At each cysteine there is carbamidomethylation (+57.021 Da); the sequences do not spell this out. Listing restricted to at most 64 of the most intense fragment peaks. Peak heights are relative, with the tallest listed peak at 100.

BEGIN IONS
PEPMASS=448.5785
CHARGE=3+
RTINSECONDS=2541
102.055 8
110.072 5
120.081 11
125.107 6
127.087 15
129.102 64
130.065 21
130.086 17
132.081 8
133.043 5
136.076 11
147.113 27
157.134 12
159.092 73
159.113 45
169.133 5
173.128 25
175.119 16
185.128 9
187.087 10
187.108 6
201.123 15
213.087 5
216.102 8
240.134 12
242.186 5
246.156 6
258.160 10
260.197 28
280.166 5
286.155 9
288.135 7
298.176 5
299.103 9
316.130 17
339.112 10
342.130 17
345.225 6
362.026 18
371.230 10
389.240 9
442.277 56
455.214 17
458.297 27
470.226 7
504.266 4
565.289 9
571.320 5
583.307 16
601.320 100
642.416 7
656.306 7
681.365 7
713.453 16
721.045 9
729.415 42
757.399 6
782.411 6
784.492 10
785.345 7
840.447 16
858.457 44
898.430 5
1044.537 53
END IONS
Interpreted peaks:
- 147.113: y1
- 260.197: y2
- 389.240: y3
- 504.266: y4
- 601.320: y5
- 729.415: y6
- 858.457: y7
- 1044.537: y8
- 201.123: b2
- 129.102: y1-H2O
- 130.086: y1-NH3
- 242.186: y2-H2O
- 371.230: y3-H2O
- 583.307: y5-H2O
- 173.128: a2
- 159.113: int. SV-CO
- 187.108: int. SV
- 213.087: int. PD
- 258.160: int. VW-CO
- 286.155: int. VW
- 288.135: int. WE-CO
- 316.130: int. WE
- 342.130: int. PDE
- 455.214: int. PDEL
- 470.226: int. EKPD
- 102.055: E immonium
- 159.092: W immonium
What it could be:
1. LSVWEKPDELK [secure]
PTMs: none
Mass error: +0.3 ppm
Backbone bonds with an ion: 9 of 10
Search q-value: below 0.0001
Neutral mass: 1342.714 Da
Likely interfering peptide: IAAAIPTIK (2+, m/z 449.29): b2 185.128, y4 458.297, y6 642.416, y7 713.453, y8 784.492

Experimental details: Source species: Schistosoma mansoni. Conditions of this sample: material: esophageal fragment; time: adult, 45 days after mouse infection. Proteins were subjected to digestion with trypsin.